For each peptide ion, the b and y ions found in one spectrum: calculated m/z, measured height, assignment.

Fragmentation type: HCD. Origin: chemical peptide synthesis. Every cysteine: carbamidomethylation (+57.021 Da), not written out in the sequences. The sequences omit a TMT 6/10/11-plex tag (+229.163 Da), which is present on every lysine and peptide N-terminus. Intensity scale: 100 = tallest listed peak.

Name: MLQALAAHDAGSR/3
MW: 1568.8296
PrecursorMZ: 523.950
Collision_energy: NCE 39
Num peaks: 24
175.1190 13 y1
262.1510 1 y2
319.1725 7 y3
321.6513 47 y6²⁺
357.1699 11 y7²⁺
361.2107 20 b1
390.2096 70 y4
392.6884 7 y8²⁺
449.2305 2 y9²⁺
474.2948 34 b2
505.2365 58 y5
533.3074 1 b8²⁺
590.8209 3 b9²⁺
602.3533 68 b3
605.3204 1 y12²⁺
642.2954 34 y6
673.3904 100 b4
713.3325 30 y7
784.3696 36 y8
786.4745 27 b5
857.5116 24 b6
897.4537 6 y9
928.5488 12 b7
968.4908 4 y10

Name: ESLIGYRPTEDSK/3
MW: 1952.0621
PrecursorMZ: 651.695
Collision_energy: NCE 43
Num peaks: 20
359.2128 54 b1
376.2757 24 y1
446.2448 69 b2
453.2425 5 y6²⁺
463.3078 100 y2
524.8030 11 b7²⁺
559.3289 89 b3
578.3347 23 y3
612.8247 2 y8²⁺
641.3354 4 y9²⁺
672.4130 40 b4
688.3746 2 b10²⁺
697.8775 6 y10²⁺
707.3773 16 y4
729.4344 47 b5
745.8881 11 b11²⁺
797.9355 6 y12²⁺
808.4250 15 y5
892.4977 13 b6
905.4777 34 y6

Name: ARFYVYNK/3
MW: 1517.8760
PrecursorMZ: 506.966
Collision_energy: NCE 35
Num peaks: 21
229.1579 33 b2²⁺
301.2073 5 b1
302.6920 7 b3²⁺
327.1946 3 y3²⁺
376.2757 41 y1
384.2237 20 b4²⁺
433.7579 16 b5²⁺
457.3084 4 b2
490.3187 83 y2
515.2896 14 b6²⁺
572.3110 14 b7²⁺
604.3768 3 b3
609.8453 2 y7²⁺
653.3820 100 y3
752.4504 24 y4
767.4402 12 b4
866.5086 14 b5
915.5137 10 y5
1029.5719 8 b6
1062.5822 7 y6
1143.6149 10 b7